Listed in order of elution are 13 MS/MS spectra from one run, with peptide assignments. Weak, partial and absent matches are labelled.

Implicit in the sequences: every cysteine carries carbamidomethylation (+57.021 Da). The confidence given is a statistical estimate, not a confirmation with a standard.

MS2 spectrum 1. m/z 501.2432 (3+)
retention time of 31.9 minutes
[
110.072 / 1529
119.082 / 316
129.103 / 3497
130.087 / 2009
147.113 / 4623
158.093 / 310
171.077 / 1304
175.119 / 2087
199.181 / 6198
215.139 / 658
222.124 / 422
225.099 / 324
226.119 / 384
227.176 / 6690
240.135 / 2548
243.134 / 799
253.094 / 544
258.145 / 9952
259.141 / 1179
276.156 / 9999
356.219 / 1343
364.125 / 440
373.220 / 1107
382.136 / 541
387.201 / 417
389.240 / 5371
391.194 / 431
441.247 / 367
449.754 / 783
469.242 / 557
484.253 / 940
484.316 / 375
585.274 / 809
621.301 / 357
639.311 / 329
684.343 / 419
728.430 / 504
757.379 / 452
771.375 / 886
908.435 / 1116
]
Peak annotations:
- 110.072: Imm-H
- 158.093: y1-NH3
- 175.119: y1
- 215.139: a2
- 243.134: b2
- 391.194: y3
- 585.274: y5
- 684.343: y6
- 771.375: y7
- 908.435: y8
Peptide call: IEDHVHSVGHSER [probable]
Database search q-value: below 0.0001 | Organism: Staphylococcus aureus

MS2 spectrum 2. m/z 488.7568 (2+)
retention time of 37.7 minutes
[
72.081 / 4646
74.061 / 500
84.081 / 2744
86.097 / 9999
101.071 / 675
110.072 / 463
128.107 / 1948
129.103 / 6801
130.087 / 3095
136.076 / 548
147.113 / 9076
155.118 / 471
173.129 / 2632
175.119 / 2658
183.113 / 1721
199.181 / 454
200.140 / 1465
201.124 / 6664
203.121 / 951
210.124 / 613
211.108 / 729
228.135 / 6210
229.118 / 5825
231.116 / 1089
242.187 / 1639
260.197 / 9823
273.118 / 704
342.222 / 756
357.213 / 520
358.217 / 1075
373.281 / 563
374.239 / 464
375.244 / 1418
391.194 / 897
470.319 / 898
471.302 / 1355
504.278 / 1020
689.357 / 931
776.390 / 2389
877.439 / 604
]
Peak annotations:
- 72.081: Imm-V
- 74.061: Imm-T
- 86.097: Imm-L/I
- 101.071: Imm-Q
- 173.129: a2
- 175.119: y1
- 183.113: b2-H2O
- 201.124: b2
- 273.118: y2-NH3
- 391.194: y3
- 504.278: y4
- 689.357: y6
- 776.390: y7
- 877.439: y8
Peptide call: VTSGQLTDR [confident]
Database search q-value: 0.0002

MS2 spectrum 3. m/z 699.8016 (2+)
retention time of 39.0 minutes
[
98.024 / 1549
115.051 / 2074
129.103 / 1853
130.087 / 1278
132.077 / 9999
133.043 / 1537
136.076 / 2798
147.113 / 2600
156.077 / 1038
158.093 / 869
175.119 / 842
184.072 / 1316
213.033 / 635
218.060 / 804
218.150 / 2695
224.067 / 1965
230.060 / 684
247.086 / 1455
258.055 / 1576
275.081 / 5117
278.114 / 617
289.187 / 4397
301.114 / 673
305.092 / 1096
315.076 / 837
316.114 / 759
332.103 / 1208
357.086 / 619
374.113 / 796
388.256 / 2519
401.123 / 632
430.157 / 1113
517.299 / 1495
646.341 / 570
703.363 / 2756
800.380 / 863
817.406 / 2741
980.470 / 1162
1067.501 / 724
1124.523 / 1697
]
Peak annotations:
- 129.103: y1-H2O
- 130.087: y1-NH3
- 133.043: Imm-C(cam)
- 136.076: Imm-Y
- 147.113: y1
- 218.060: int(CG)
- 218.150: y2
- 247.086: a2
- 258.055: b2-NH3
- 275.081: b2
- 278.114: int(YN)
- 289.187: y3
- 301.114: int(NGE)
- 305.092: int(CGS)
- 315.076: b3-NH3
- 316.114: int(GEE)
- 332.103: b3
- 388.256: y4
- 401.123: b4-H2O
- 430.157: int(NGEE)
- 517.299: y5
- 646.341: y6
- 703.363: y7
- 800.380: y8-NH3
- 817.406: y8
- 980.470: y9
- 1067.501: y10
- 1124.523: y11
Peptide call: NCGSYNGEEVAAK [confident]
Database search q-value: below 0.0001 | Organism: Staphylococcus aureus

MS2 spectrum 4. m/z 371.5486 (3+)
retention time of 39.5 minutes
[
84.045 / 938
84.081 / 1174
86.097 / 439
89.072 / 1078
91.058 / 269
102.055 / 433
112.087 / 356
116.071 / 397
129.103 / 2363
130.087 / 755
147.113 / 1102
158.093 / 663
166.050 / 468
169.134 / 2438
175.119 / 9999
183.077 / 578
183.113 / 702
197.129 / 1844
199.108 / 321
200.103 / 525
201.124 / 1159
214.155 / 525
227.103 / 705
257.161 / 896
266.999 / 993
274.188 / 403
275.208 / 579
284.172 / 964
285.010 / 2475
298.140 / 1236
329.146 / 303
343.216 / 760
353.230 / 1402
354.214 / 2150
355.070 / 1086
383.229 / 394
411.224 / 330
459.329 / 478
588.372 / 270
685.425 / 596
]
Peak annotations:
- 84.045: Imm-E-H2O
- 84.081: Imm-K-NH3
- 86.097: Imm-L/I
- 102.055: Imm-E
- 129.103: y1-H2O
- 130.087: y1-NH3
- 147.113: y1
- 183.077: b2-NH3
- 200.103: b2
- 275.208: y2
- 329.146: b3
- 343.216: y6²⁺
- 459.329: y4
- 588.372: y5
- 685.425: y6
Peptide call: AQEVPEAIKK [probable]
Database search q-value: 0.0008 | Organism: Staphylococcus aureus

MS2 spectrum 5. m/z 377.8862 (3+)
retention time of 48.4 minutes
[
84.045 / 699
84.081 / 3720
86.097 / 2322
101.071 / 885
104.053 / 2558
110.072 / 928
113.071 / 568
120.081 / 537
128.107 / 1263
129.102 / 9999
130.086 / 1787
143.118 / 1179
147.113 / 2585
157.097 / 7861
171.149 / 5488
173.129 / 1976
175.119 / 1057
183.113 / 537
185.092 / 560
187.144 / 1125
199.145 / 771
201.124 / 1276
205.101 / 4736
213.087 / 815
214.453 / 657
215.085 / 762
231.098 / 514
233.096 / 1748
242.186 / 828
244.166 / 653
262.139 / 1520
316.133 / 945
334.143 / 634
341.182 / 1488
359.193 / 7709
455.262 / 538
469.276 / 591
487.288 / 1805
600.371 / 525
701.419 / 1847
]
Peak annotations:
- 84.081: Imm-K-NH3
- 86.097: Imm-L/I
- 104.053: Imm-M
- 129.102: y1-H2O
- 130.086: y1-NH3
- 147.113: y1
- 171.149: a2
- 199.145: b2
- 262.139: y2
- 316.133: int(TMT-H2O)
- 334.143: int(TMT)
- 341.182: y3-H2O
- 359.193: y3
- 469.276: y4-H2O
- 487.288: y4
- 600.371: y5
- 701.419: y6
Peptide call: VVTMTIKPDK [confident]
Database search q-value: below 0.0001 | Organism: Staphylococcus aureus

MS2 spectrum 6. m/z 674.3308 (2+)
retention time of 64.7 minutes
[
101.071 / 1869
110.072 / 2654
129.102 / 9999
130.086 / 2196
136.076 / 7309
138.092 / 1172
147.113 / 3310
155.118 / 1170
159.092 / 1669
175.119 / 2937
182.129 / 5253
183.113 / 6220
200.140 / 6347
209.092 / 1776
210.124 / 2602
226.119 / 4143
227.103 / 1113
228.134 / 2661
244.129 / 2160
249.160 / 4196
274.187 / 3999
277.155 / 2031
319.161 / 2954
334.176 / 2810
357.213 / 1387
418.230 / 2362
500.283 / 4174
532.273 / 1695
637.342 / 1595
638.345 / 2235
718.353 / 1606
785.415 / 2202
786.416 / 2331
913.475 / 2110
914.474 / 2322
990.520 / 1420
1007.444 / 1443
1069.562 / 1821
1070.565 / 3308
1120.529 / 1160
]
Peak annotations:
- 101.071: a1
- 129.102: y1-H2O
- 130.086: y1-NH3
- 147.113: y1
- 159.092: Imm-W
- 200.140: a2
- 210.124: b2-H2O
- 228.134: b2
- 244.129: y2-H2O
- 319.161: y3
- 418.230: y4
- 532.273: y5
- 718.353: y6
- 1007.444: y9
- 1120.529: y10
Peptide call: QVLSSDWNVGDK [confident]
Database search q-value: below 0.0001 | Organism: Staphylococcus aureus

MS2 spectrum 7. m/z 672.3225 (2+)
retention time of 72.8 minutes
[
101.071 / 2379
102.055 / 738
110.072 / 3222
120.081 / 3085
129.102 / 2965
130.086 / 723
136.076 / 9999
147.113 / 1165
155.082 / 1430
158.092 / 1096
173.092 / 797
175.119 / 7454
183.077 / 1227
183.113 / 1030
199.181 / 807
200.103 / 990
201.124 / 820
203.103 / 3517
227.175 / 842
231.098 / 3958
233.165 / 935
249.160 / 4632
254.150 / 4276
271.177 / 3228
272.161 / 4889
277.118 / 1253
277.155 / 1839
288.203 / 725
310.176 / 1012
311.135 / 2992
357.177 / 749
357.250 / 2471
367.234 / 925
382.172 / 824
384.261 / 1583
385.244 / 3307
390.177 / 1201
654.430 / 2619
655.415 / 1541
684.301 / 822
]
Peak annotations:
- 101.071: Imm-Q
- 102.055: a1
- 120.081: Imm-F
- 129.102: y1-H2O
- 130.086: y1-NH3
- 136.076: Imm-Y
- 147.113: y1
- 173.092: a2
- 183.077: b2-H2O
- 310.176: y2
- 311.135: b3-H2O
- 357.177: int(IEN)
- 382.172: b4-H2O
- 684.301: y5
Peptide call: EAQAFIENMYK [probable]
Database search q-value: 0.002

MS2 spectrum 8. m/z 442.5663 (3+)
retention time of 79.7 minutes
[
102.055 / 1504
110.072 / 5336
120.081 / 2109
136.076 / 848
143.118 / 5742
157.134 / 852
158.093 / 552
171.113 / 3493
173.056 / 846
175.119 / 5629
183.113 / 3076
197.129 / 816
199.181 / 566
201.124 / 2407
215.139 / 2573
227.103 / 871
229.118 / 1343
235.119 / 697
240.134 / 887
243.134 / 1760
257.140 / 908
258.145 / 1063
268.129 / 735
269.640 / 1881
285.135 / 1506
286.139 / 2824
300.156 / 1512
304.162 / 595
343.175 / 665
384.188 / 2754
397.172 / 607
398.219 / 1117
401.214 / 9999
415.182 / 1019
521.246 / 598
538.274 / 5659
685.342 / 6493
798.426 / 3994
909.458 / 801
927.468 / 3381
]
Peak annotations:
- 102.055: Imm-E
- 110.072: Imm-H
- 120.081: Imm-F
- 143.118: int(GL-CO)
- 158.093: y1-NH3
- 171.113: int(GL)
- 173.056: int(DG)
- 175.119: y1
- 201.124: a2
- 215.139: int(LE-CO)
- 227.103: int(PE)
- 229.118: b2
- 235.119: int(HP)
- 243.134: int(LE)
- 257.140: int(FH-CO)
- 258.145: a3
- 268.129: b3-H2O
- 269.640: y4²⁺
- 285.135: int(FH)
- 286.139: b3
- 300.156: int(GLE)
- 304.162: y2
- 343.175: y5²⁺
- 384.188: y3-NH3
- 398.219: int(LFH)
- 401.214: y3
- 415.182: int(DGLE)
- 521.246: y4-NH3
- 538.274: y4
- 685.342: y5
- 798.426: y6
- 909.458: y7-H2O
- 927.468: y7
Peptide call: LDGLELFHPER [confident]
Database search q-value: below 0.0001

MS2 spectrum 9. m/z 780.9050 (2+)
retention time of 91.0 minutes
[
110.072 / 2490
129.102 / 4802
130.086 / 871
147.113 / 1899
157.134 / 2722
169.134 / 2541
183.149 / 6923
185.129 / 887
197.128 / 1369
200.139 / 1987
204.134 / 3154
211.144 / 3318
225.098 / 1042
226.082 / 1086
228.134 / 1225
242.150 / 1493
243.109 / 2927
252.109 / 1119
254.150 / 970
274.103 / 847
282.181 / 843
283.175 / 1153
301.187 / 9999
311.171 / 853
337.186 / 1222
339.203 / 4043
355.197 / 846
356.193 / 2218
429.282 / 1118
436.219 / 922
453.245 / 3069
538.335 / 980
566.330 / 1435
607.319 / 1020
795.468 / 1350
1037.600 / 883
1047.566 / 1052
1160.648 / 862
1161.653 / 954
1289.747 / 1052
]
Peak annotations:
- 274.103: b3
Peptide call: SGEIELVNSVNPFR [possible]; or GLDNLNADQLVM[Oxidation]LK via the M+1 peak [unlikely]
The evidence is split between these peptides.

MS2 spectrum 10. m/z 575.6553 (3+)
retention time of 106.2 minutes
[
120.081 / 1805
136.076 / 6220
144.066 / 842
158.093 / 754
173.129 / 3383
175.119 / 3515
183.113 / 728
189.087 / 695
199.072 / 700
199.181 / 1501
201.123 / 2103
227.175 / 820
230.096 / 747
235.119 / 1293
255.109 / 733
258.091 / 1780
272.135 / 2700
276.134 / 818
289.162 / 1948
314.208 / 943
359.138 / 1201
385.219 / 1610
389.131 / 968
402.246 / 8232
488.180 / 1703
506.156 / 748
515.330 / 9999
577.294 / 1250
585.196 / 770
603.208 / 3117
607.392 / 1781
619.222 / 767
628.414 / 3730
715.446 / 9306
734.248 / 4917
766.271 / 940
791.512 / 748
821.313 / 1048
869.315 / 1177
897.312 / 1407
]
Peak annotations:
- 120.081: Imm-F
- 189.087: a2
- 199.072: b2-H2O
- 607.392: y5
- 791.512: y7
Peptide call: DTETVFQLALPHLIK [possible]
Further peaks fit a co-eluting peptide: MPCTEDYLSLILNR, charge 3, m/z 575.62; its peaks: y1 175.119, y2 289.162, b3 389.131, y3 402.246, y4 515.330, b5 619.222, y5 628.414, y6 715.446, b6 734.248, b7 897.312

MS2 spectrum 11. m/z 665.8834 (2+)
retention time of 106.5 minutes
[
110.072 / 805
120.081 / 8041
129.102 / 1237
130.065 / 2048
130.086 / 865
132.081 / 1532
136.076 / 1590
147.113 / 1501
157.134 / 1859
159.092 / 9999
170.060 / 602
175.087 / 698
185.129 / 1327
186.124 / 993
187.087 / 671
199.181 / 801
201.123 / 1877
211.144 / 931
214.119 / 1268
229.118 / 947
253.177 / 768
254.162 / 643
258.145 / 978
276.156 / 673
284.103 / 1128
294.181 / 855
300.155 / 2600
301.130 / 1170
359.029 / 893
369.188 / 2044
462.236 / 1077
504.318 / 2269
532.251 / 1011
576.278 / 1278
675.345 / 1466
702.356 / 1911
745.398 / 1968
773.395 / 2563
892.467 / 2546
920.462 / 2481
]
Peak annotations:
- 120.081: Imm-F
- 129.102: y1-H2O
- 130.086: y1-NH3
- 147.113: y1
- 157.134: a2
- 185.129: b2
- 294.181: y2
- 300.155: b3
- 504.318: y4
Peptide call: ALDIISDVPLFK [probable]
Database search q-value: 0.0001
Further peaks fit a co-eluting peptide: RPDYIGAFWNVVNWEK, charge 3, m/z 665.34; its peaks: b2 254.162, y2 276.156, b3 369.188, y3 462.236, b4 532.251, y4 576.278, y5 675.345, b6 702.356, b7 773.395, b8 920.462

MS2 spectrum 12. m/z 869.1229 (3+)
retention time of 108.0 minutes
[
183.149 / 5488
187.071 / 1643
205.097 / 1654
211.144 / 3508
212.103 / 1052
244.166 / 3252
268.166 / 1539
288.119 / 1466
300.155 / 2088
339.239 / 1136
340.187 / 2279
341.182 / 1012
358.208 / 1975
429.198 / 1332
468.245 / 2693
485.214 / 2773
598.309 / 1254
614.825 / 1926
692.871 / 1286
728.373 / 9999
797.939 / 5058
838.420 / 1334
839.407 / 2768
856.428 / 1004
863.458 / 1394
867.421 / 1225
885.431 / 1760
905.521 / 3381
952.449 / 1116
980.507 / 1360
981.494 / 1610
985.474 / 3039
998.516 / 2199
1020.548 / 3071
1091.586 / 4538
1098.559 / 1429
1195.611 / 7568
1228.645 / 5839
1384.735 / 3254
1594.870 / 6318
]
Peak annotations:
- 183.149: int(LP-CO)
- 187.071: int(AD)
- 211.144: int(LP)
- 212.103: int(NP)
- 244.166: y2
- 300.155: b3
- 340.187: int(ELP)
- 341.182: y3-NH3
- 358.208: y3
- 429.198: b4
- 468.245: int(PLEQ)
- 485.214: int(PSWN)
- 598.309: y10²⁺
- 728.373: y6
- 838.420: y7-H2O
- 839.407: y7-NH3
- 856.428: y7
- 867.421: b8-H2O
- 885.431: b8
- 980.507: b9-H2O
- 981.494: b9-NH3
- 985.474: y8
- 998.516: b9
- 1098.559: y9
- 1195.611: y10
Peptide call: LADELNTQLLGELPLEQPSWNPK [confident]
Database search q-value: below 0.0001

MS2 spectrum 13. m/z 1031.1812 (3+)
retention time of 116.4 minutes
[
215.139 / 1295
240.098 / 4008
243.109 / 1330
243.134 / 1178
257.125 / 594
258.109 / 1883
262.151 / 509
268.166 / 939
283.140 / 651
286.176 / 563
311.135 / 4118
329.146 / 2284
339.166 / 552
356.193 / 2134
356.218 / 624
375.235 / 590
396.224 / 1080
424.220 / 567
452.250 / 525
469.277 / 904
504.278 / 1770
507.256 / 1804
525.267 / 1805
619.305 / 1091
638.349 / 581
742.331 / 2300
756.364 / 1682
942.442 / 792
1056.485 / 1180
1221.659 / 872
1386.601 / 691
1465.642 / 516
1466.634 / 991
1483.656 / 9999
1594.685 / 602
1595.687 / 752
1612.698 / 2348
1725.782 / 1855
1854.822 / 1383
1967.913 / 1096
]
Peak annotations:
- 215.139: int(IT)
- 240.098: b2-H2O
- 243.109: int(NQ)
- 243.134: int(LE)
- 258.109: b2
- 262.151: y2
- 268.166: int(AIT-H2O)
- 286.176: int(AIT)
- 311.135: b3-H2O
- 329.146: b3
- 356.193: int(LNQ)
- 356.218: int(LLE)
- 375.235: y3
- 424.220: b4-H2O
- 469.277: int(ILNQ)
- 504.278: y4
- 525.267: b5-H2O
- 619.305: y5
- 638.349: b6-H2O
- 742.331: y12²⁺
- 756.364: y6
- 942.442: y7
- 1056.485: y8
- 1386.601: y11
- 1465.642: y12-H2O
- 1466.634: y12-NH3
- 1483.656: y12
- 1594.685: y13-H2O
- 1595.687: y13-H2O iso1
- 1612.698: y13
- 1725.782: y14
- 1854.822: y15
- 1967.913: y16
Peptide call: EQAITILNQLLELEPSNENWHDELSR [confident]
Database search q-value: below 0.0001

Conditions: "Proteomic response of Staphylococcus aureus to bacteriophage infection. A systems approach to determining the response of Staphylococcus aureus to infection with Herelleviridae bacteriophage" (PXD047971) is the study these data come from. Sample origin: Staphylococcus aureus. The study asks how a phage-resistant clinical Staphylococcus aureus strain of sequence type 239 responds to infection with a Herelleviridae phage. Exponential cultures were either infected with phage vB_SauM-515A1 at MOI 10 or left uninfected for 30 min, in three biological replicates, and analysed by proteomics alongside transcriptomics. Protein digestion was performed with trypsin. Instrument used: Q Exactive HF.